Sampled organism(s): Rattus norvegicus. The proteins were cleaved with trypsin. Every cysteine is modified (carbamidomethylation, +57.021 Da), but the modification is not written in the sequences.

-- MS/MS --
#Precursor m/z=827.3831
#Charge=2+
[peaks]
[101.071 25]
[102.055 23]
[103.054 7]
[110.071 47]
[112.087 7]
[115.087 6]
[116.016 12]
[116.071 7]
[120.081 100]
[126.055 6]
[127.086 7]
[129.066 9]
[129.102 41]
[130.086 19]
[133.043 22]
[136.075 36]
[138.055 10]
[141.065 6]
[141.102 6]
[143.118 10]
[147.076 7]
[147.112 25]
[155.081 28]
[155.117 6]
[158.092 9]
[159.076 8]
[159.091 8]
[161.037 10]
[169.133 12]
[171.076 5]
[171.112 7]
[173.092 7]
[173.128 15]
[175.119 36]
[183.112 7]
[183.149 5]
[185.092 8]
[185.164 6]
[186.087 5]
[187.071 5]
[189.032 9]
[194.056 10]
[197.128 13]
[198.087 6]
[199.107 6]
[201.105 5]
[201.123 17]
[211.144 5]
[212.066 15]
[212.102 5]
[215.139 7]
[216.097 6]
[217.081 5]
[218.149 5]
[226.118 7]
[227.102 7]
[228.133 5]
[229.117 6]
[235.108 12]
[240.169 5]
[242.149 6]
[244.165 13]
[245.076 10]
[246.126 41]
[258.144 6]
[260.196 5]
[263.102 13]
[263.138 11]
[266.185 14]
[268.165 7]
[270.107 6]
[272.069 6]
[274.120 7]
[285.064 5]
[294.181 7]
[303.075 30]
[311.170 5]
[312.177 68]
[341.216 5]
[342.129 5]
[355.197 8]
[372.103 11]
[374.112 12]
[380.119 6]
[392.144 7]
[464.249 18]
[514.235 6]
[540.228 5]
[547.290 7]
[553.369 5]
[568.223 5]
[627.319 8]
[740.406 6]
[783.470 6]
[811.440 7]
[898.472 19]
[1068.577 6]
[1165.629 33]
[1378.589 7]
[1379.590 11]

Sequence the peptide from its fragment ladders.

The precursor is at m/z 827.3831, its charge is 2+, and its neutral mass is 1652.752 Da.

y ladder, starting at 19.018 for water plus a proton, read from the C-terminus:
y1 175.119: +156.101 = R
y2 312.177: +137.058 = H
y4 514.235: +202.058 = tentatively A + M, or D + S, order unknown
y5 627.319: +113.084 = L/I
y6 740.406: +113.087 = L/I
y7 811.440: +71.034 = A
y8 898.472: +87.032 = S
y10 1068.577: +170.105 = tentatively A + V, or G + L/I, order unknown
y11 1165.629: +97.052 = P
Whole peptide (MH+) minus the last y ion: 488.13 = a gap that this step does not resolve

b ions, from the N-terminus, starting at a proton (1.007):
b1 189.032: +188.025 = C(+57.02) with the terminal +27.99
b2 303.075: +114.043 = N
b3 374.112: +71.037 = A

From b 374.112, y 1165.629 and the neutral mass: 115.03 = D

Putting the steps together: [Formyl]-CNADP[170.105 Da]SALL[202.058 Da]HR. This is not a full sequence. Leu and Ile weigh the same, so both are written L.

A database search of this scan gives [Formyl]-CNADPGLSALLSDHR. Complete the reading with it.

170.105: GL, 170.106 by calculation
202.058: SD, 202.059 by calculation
The whole peptide comes to 1652.758 Da, against 1652.752 measured.

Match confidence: good
Identified fragments:
110.071: immonium H
112.087: immonium R-NH3
133.043: immonium C(cam)
158.092: y1-NH3
161.037: a1
175.119: y1
189.032: b1
258.144: GLS internal
268.165: PGL internal
270.107: DPG internal
285.064: b2-H2O
303.075: b2
312.177: y2
355.197: PGLS internal
374.112: b3
514.235: y4
627.319: y5
740.406: y6
811.440: y7
898.472: y8
1068.577: y10
1165.629: y11